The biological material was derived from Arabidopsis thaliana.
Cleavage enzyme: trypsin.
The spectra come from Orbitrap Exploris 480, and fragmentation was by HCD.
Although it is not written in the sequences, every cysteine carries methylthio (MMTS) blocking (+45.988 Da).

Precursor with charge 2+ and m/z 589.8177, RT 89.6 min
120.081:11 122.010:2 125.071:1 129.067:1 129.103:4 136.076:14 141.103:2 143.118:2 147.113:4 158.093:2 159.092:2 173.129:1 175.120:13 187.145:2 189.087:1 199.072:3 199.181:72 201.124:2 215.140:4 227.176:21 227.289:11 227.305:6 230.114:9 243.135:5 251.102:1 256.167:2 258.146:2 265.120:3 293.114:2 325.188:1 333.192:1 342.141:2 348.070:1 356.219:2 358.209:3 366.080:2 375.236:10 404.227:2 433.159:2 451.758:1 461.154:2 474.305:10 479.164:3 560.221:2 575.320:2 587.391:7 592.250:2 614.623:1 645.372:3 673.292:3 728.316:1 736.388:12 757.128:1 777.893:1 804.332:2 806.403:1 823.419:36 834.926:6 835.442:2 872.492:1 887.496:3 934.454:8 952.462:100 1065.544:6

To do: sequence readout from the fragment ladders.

Precursor (2+) at m/z 589.8177: neutral mass 1177.621 Da.

y ions, from the C-terminus, starting at water plus a proton (19.018):
y1 175.120: +156.102 = R
y3 375.236: +200.116 = perhaps L/I + S, or T + V (order unknown)
y4 474.305: +99.069 = V
y5 587.391: +113.086 = L/I
y6 736.388: +148.997 = C(+45.99)
y7 823.419: +87.031 = S
y8 952.462: +129.043 = E
y9 1065.544: +113.082 = L/I
Difference between MH+ and the last y ion: 113.08 = L/I

Take a proton (1.007) as the start and read the b series from the N-terminus:
b2 227.176: +226.169 = maybe L/I + L/I
b3 356.219: +129.043 = E
b5 592.250: +236.031 = perhaps C(+45.99) + S (order unknown)

What the steps support is LLESCLV[gap 200.116]R; they leave the rest open. Each L may be isoleucine.

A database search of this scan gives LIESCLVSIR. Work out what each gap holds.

SI accounts for the 200.116 gap (calc. 200.116).
Total: 1177.620 Da calculated, 1177.621 Da from the precursor.

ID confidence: firm
Peak assignments:
952.462	y8
199.181	a2
823.419	y7
227.176	b2
175.120	y1
736.388	y6
375.236	y3
474.305	y4
934.454	y8-18
587.391	y5
1065.544	y9
243.135	internal-IE
215.140	internal-IE-28
479.164	internal-IESC
358.209	y3-17
201.124	internal-SI
158.093	y1-17
356.219	b3
366.080	internal-ESC
592.250	b5
173.129	internal-SI-28
348.070	internal-ESC-18